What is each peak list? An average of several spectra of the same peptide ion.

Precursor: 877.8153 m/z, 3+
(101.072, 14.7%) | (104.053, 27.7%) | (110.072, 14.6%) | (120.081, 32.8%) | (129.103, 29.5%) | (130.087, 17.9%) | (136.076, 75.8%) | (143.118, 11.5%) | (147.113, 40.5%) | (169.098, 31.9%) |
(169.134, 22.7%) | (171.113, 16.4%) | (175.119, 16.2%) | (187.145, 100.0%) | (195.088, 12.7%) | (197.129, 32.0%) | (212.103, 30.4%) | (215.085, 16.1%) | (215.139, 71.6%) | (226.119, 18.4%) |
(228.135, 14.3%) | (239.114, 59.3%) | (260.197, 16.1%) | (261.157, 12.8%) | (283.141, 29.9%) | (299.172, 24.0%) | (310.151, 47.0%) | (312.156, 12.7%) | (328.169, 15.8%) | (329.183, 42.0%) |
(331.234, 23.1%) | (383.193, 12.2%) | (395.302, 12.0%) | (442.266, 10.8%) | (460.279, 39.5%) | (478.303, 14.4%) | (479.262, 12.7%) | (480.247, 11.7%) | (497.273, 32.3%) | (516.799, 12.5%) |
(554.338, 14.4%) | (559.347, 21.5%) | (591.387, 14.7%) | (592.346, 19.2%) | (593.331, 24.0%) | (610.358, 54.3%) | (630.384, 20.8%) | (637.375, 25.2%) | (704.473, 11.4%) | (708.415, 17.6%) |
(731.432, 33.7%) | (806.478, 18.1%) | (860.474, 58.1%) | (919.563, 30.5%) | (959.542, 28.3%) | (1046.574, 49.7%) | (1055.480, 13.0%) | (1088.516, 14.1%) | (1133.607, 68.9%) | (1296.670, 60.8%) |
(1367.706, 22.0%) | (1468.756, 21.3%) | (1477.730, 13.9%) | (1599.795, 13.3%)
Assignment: TLNPAIPVLIMTAYSSVETAVEALK 0.99
Formula: C119H199N27O37S
Calculated mass: 2630.4241 Da
Backbone bonds with an ion: 21 of 24
Residues the ladder does not order: T1-L2, P4-A5, P7-V8
Fragment matches:
- a2, 187.15
- imm(Y), 136.08
- b2, 215.14
- y11, 1133.61
- y12, 1296.67
- y8, 860.47
- b6, 610.36
- y10, 1046.57
- b3, 329.18
- y1, 147.11
- y4, 460.28
- y7, 731.43
- b5, 497.27
- b2-H2O, 197.13
- PA internal, 169.10
- b9, 919.56
- NP internal, 212.10
- NPA internal, 283.14
- y1-H2O, 129.10
- y9, 959.54
- imm(M), 104.05
- b6-NH3, 593.33
- y3, 331.23
- y13, 1367.71
- y5, 559.35
- y14, 1468.76
- y6, 630.38
- b6-H2O, 592.35
- b8, 806.48
- y1-NH3, 130.09
- AV internal, 171.11
- y2, 260.20
- PAIPVL internal, 591.39
- PVLIM internal, 554.34
- PAIPV internal, 478.30
- LN internal, 228.14
- y15, 1599.80
- b3-NH3, 312.16
- b5-H2O, 479.26
- b5-NH3, 480.25
- AV-CO internal, 143.12
- y4-H2O, 442.27

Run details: The sample material stems from Escherichia coli. Fragmentation by HCD.